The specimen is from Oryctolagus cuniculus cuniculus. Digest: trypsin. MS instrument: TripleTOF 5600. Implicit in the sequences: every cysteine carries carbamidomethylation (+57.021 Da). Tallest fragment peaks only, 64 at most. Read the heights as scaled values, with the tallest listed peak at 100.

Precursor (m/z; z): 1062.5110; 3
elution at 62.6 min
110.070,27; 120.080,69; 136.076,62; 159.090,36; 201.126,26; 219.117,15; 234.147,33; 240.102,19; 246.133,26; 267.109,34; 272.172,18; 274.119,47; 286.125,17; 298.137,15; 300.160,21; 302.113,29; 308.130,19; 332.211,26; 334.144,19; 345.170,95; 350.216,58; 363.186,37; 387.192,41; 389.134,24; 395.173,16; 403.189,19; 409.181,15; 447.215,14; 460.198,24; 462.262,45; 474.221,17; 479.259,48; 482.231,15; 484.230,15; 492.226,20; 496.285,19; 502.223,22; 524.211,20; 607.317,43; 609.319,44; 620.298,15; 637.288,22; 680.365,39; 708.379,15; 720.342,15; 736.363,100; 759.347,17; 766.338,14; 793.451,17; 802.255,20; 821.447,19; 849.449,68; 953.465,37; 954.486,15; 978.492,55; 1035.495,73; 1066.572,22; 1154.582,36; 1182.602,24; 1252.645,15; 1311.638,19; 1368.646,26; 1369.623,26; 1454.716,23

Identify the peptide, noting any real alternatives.
VLHEQELEGFEGYSLSDWLCLAFVESK
P(correct): 99%

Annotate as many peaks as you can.
b6	736.36
b9	1035.50
F immonium	120.08
b7	849.45
Y immonium	136.08
b3	350.22
b8	978.49
b4	479.26
internal DW-28	274.12
y4	462.26
y5	609.32
b5	607.32
y6	680.37
y8	953.47
y3	363.19
W immonium	159.09
a10	1154.58
internal HE	267.11
y2	234.15
internal DW	302.11
H immonium	110.07
internal SL	201.13
b3-18	332.21
b12	1368.65
b10	1182.60
y12	1454.72
y9	1066.57
internal HEQE	524.21
internal CLAF	492.23
b11	1311.64
y7	793.45
y10	1252.65

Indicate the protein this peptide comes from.
Lysozyme B (LYZL6, G1TUW3), residues 30 to 56.

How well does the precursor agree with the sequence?
The mass error is +1.5 ppm, as the calculated m/z is 1062.5094.